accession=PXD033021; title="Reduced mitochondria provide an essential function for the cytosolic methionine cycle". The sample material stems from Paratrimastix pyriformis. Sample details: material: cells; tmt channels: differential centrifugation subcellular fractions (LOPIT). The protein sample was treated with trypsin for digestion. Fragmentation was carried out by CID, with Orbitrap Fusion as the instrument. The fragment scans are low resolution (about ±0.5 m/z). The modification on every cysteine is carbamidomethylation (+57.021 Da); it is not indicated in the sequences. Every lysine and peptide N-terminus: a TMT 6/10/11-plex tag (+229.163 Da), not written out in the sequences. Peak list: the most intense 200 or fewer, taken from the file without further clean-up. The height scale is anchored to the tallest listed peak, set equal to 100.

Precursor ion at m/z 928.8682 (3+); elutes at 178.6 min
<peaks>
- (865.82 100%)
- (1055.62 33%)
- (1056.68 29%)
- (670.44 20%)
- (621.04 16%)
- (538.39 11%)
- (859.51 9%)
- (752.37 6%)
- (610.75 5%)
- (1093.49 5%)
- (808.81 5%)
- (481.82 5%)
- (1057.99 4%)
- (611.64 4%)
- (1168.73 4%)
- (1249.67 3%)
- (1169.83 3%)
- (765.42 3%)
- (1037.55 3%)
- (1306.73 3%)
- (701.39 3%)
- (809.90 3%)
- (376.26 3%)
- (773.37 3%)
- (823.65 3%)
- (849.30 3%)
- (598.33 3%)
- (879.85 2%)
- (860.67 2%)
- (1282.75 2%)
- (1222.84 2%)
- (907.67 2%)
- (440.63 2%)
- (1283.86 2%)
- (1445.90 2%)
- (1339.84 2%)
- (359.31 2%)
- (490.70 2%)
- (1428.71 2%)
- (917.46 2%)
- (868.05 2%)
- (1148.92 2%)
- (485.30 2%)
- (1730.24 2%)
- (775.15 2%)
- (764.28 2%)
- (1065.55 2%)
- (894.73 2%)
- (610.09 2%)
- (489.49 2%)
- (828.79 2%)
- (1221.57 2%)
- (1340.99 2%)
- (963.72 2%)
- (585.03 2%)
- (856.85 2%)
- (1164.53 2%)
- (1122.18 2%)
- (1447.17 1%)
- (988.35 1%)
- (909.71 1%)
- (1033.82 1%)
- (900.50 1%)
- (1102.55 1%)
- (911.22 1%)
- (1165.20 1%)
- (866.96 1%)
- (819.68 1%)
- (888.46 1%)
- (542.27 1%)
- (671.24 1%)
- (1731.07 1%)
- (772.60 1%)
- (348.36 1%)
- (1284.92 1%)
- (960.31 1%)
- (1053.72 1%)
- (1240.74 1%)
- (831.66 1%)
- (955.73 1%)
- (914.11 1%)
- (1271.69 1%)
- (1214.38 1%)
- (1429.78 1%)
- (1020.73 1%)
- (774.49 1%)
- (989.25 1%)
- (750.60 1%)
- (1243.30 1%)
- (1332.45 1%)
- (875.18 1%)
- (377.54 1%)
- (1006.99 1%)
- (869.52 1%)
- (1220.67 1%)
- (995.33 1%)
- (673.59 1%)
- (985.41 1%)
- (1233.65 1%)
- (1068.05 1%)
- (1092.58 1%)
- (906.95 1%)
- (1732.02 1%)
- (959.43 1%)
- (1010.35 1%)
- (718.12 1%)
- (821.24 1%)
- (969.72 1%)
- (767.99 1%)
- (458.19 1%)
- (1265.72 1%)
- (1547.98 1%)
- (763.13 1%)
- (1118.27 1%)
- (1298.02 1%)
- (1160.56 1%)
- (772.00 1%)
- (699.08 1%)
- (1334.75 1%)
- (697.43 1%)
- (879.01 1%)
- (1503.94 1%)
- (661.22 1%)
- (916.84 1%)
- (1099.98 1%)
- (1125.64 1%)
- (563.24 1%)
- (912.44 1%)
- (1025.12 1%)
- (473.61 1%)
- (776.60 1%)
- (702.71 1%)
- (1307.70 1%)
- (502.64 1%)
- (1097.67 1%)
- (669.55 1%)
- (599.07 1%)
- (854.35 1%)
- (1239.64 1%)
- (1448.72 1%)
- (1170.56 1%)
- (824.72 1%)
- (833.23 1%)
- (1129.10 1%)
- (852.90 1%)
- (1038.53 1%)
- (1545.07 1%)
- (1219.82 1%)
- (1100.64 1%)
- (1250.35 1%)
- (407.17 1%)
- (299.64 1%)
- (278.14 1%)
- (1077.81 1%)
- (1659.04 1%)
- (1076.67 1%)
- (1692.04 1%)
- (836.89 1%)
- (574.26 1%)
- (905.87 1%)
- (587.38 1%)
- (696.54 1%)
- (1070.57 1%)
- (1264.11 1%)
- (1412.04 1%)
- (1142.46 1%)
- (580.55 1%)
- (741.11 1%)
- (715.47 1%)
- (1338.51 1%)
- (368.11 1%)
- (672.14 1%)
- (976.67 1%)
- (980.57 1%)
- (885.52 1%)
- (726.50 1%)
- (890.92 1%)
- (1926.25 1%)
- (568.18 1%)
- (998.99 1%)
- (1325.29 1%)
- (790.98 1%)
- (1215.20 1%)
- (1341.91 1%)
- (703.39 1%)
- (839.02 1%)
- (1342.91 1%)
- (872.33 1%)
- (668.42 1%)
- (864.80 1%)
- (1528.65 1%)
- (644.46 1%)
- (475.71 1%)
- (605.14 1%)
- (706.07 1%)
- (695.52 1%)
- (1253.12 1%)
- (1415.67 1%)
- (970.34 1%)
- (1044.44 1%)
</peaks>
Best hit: APSLPIATLFVYNLPVSANEVALR
P(correct): 99%
Modifications: only the fixed ones
Chemical formula: C127[13C]4H211N30[15N]O35
Calculated mass: 2783.5788 Da
Cleavages seen: 9 of 23
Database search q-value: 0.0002
Protein match: RNA recognition motif (PAPYR_305, A0ABQ8UZQ8)
Residues: 244-267
Protein's organism: Paratrimastix pyriformis
Neutral mass: 2783.583 Da
Order not shown by the fragments: A1-L4, P5-F10, P15-V16, S17-A18, N19-V21, A22-R24
Assignments: 359.31 -> y3 | 538.39 -> b9-18^2+ | 598.33 -> b4 | 621.04 -> b10^2+ | 670.44 -> b11^2+ | 701.39 -> y6 | 859.51 -> y8 | 860.67 -> y8 isotope | 865.82 -> b14^2+ | 1037.55 -> y10-18 | 1038.53 -> y10-18 isotope | 1055.62 -> y10 | 1168.73 -> y11 | 1169.83 -> y11 isotope | 1222.84 -> b10-18 | 1282.75 -> y12 | 1283.86 -> y12 isotope | 1339.84 -> b11 | 1340.99 -> b11 isotope | 1428.71 -> y13-17 | 1429.78 -> y13-17 isotope | 1445.90 -> y13